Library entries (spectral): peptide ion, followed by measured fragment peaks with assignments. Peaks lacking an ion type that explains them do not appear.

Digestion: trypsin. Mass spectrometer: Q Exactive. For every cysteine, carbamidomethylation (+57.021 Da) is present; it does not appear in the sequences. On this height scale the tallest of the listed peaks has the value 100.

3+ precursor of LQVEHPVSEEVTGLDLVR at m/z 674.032
173.127 12 int(VT-CO)
175.118 33 y1
183.112 3 int(VT-H2O)
201.122 23 int(VT)
225.122 7 b2-NH3
229.117 11 int(VE)
242.148 41 b2
366.175 13 int(VEH)
387.269 18 y3
502.296 35 y4
574.778 11 b10^2
607.315 7 b5
615.378 15 y5
672.400 83 y6
773.448 100 y7
872.519 9 y8
890.467 7 b8
1148.551 33 b10
1413.747 8 y13
Reliability: strong, 95%